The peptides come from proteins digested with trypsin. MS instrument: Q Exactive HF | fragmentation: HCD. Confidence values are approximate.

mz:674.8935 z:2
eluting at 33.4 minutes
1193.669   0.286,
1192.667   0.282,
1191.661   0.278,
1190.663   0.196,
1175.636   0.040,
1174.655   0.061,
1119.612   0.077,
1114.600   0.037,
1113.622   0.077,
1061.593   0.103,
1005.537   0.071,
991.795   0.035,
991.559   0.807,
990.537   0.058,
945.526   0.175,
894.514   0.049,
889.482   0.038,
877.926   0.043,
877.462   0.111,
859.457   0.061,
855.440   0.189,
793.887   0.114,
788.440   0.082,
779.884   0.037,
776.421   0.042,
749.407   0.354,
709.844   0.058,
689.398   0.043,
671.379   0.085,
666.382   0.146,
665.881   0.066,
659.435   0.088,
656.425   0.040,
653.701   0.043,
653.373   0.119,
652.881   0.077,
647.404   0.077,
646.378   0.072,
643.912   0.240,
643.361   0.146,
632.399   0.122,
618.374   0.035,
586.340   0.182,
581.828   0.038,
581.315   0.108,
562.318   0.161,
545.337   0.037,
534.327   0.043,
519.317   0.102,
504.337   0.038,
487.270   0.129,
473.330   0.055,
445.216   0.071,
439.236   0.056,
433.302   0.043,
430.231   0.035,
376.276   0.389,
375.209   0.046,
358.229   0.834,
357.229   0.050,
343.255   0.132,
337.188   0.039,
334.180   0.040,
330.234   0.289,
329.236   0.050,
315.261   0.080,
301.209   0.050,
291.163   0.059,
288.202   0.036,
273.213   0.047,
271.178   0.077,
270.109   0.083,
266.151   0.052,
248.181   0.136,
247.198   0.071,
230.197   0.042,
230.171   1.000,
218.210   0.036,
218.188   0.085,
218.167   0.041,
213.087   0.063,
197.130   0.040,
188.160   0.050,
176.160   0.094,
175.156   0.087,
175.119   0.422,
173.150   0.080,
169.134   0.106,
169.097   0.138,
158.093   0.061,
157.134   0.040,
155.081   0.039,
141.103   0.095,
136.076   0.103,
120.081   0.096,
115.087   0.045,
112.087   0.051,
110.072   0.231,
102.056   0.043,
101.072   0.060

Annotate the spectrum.
| m/z | ion |
|---|---|
| 101.072 | imm. Q |
| 112.087 | imm. R-NH3 |
| 136.076 | imm. Y |
| 158.093 | y1-NH3 |
| 175.119 | y1 |
| 230.171 | cleaved tag |
| 271.178 | y2-NH3 |
| 288.202 | y2 |
| 330.234 | a1 |
| 358.229 | b1 |
| 439.236 | y8-NH3++ |
| 487.270 | y9-H2O++ |
| 665.881 | precursor-H2O++ |
| 666.382 | precursor-NH3++ |
| 776.421 | b5 |
| 859.457 | b6-H2O |
| 877.462 | b6 |
| 894.514 | y8 |
| 990.537 | b7 |
| 991.559 | y9 |
| 1061.593 | b8 |
| 1174.655 | b9 |

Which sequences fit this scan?
[+229.1629]-QPGTYTLALR [very high]

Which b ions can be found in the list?
b1, b5, b6, b7, b8 and b9.